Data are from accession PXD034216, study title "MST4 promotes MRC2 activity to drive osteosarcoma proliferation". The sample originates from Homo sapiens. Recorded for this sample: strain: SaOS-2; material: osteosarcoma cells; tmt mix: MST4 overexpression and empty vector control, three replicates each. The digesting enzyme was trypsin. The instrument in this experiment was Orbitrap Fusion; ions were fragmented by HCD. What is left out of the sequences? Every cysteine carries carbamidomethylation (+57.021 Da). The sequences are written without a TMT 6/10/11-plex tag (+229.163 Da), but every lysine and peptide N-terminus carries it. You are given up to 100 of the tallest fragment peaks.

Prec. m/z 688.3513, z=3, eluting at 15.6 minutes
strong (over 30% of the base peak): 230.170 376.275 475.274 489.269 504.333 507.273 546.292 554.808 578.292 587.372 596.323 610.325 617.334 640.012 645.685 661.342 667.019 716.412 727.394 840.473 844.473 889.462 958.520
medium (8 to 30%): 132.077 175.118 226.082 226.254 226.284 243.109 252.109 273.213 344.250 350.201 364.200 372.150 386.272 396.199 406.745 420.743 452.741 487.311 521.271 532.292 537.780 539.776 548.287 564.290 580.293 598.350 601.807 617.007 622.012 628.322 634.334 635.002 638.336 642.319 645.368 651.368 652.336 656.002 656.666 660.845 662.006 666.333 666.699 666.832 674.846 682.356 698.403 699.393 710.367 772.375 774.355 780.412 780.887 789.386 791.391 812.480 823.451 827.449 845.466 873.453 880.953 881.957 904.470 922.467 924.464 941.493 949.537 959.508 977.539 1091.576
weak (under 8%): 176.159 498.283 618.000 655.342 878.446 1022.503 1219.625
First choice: RM(ox)EELHNQEM(ox)QK (very high, 99%)
PTMs: oxidation on M2 and oxidation on M10
Formula: C79[13C]8H145N23[15N]2O28S2
Calculated mass: 2062.0341 Da
Precursor error: -1.0 ppm
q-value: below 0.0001
Observed mass: 2062.032 Da
Residues whose order the peaks leave open: M2-E4
Labelled peaks: 230.170 intact tag | 376.275 y(1) | 386.272 b(1) | 396.199 b(4)(2+) | 452.741 b(5)(2+) | 487.311 y(2)-NH3 | 504.333 y(2) | 521.271 b(6)(2+) | 548.287 y(7)-CH4SO(2+) | 578.292 b(7)(2+) | 580.293 y(7)(2+) | 587.372 y(3)-CH4SO | 598.350 b(3)-CH4SO | 628.322 y(8)-NH3(2+) | 642.319 b(8)(2+) | 651.368 y(3) | 667.019 precursor-CH4SO(3+) | 716.412 y(4)-CH4SO | 727.394 b(4)-CH4SO | 780.412 y(4) | 791.391 b(4) | 840.473 b(5)-CH4SO | 844.473 y(5)-CH4SO | 904.470 b(5) | 958.520 y(6)-CH4SO | 977.539 b(6)-CH4SO | 1022.503 y(6) | 1091.576 b(7)-CH4SO